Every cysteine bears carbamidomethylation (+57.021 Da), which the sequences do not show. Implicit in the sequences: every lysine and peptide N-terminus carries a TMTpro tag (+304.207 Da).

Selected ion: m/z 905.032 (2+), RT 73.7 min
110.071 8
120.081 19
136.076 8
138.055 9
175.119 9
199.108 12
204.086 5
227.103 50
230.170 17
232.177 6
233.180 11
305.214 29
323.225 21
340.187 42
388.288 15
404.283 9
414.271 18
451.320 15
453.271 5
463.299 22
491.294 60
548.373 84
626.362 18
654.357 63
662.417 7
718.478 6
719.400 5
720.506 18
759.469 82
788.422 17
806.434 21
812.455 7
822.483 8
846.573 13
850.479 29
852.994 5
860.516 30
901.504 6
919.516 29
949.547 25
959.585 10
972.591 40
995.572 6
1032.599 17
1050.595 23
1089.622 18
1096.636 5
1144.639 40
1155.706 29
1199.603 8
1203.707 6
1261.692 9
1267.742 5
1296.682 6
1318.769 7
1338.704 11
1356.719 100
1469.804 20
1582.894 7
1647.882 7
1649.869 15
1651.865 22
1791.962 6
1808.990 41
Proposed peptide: WYPVVTPNPK (confidence 99%)
Mods: only the fixed ones | Molecular formula: C75[13C]14H135N15[15N]4O20 | Calculated monoisotopic mass: 1808.0482 Da | Share of listed intensity explained: 43% | Cleavages seen: 8 of 9 | Organism: Rattus norvegicus | Neutral mass: 1808.049 Da | Residues the ladder does not order: P3-V4
Annotation:
110.071 8 unknown
120.081 19 unknown
136.076 8 imm(Y)
138.055 9 unknown
175.119 9 unknown
199.108 12 TP internal
204.086 5 unknown
227.103 50 unknown
230.170 17 unknown
232.177 6 unknown
233.180 11 unknown
305.214 29 intact tag
323.225 21 unknown
340.187 42 unknown
388.288 15 unknown
404.283 9 unknown
414.271 18 unknown
451.320 15 y1
453.271 5 unknown
463.299 22 a1
491.294 60 b1
548.373 84 y2
626.362 18 a2
654.357 63 b2
662.417 7 y3
718.478 6 unknown
719.400 5 unknown
720.506 18 unknown
759.469 82 y4
788.422 17 unknown
806.434 21 unknown
812.455 7 unknown
822.483 8 a4
846.573 13 unknown
850.479 29 b4
852.994 5 unknown
860.516 30 y5
901.504 6 unknown
919.516 29 unknown
949.547 25 b5
959.585 10 y6
972.591 40 unknown
995.572 6 unknown
1032.599 17 unknown
1050.595 23 b6
1089.622 18 unknown
1096.636 5 unknown
1144.639 40 unknown
1155.706 29 y8
1199.603 8 unknown
1203.707 6 unknown
1261.692 9 b8
1267.742 5 unknown
1296.682 6 unknown
1318.769 7 y9
1338.704 11 unknown
1356.719 100 unknown
1469.804 20 unknown
1582.894 7 unknown
1647.882 7 unknown
1649.869 15 unknown
1651.865 22 unknown
1791.962 6 unknown
1808.990 41 unknown

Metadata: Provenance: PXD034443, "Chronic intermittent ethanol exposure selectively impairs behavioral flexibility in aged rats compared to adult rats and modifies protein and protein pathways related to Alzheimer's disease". The biological source of the sample is Rattus norvegicus. Sample details: material: hippocampus; time: aged (70 weeks old at start); tmt mix: ethanol gavage and water gavage rats; fraction: 20. The protein sample was treated with trypsin for digestion. Tandem mass spectra were obtained on Q Exactive HF.